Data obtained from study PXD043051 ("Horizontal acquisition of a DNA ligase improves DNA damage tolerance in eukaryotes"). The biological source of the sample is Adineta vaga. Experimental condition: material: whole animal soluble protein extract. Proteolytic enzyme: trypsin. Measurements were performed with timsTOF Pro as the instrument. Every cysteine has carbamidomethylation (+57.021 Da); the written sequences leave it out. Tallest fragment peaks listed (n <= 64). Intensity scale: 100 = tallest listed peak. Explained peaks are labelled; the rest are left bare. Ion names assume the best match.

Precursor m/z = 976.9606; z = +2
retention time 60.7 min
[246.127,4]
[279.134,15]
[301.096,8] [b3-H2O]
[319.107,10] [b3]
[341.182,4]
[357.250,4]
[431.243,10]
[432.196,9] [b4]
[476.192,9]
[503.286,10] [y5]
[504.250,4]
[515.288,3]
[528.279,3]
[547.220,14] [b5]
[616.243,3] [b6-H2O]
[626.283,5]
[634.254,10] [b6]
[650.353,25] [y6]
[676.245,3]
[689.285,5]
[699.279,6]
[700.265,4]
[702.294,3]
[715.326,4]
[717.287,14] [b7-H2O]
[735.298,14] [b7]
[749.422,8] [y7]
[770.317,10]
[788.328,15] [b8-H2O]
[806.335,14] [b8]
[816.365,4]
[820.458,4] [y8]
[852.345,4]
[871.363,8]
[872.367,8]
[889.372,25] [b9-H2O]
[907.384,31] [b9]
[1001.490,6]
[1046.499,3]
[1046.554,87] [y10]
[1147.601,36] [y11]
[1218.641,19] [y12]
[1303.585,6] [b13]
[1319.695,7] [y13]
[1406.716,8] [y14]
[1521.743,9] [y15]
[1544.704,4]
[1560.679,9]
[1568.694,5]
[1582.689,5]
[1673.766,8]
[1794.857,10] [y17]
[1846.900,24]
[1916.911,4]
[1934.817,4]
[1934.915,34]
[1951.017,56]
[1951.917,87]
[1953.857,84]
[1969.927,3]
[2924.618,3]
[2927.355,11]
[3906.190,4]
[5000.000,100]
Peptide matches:
* ASCIDSTATPEAVFAGEVK | 0.90
Share of listed intensity explained: 41%
Backbone bonds with an ion: 12 of 18
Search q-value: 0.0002